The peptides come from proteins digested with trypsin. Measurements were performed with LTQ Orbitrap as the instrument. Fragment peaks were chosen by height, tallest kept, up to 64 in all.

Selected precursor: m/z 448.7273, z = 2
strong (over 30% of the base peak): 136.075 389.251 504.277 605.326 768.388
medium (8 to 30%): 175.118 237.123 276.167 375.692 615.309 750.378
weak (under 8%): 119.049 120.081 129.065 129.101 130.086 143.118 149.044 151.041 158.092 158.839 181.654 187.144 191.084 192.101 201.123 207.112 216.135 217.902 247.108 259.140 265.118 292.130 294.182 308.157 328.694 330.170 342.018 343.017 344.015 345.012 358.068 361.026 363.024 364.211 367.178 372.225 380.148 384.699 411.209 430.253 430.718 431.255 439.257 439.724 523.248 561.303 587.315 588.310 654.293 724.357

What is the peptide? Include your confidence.
GAYTDITR
Match confidence: secure

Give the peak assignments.
129.07  b2
136.08  immonium Y
158.09  y1-NH3
175.12  y1
237.12  internal YT-CO
247.11  internal YT-H2O
259.14  y2-NH3
265.12  internal YT
276.17  y2
292.13  b3
372.23  y3-NH3
375.69  y6-H2O^2
380.15  internal YTD
384.70  y6^2
389.25  y3
411.21  y7-H2O^2
439.72  precursor-H2O^2
504.28  y4
587.32  y5-H2O
605.33  y5
750.38  y6-H2O
768.39  y6

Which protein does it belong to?
Protein WVD2-like 4 (WDL4, Q9SJ62), residues 103 to 110; the same sequence is also encoded elsewhere (other genes: 3).

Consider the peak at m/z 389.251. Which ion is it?
The peak at m/z 389.251 is the ion y3, which here means the last 3 residues (ITR), charge 1+.

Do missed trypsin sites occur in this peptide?
None were missed.

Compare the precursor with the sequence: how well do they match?
Using the theoretical m/z of 448.7272, one obtains an error of +0.1 ppm.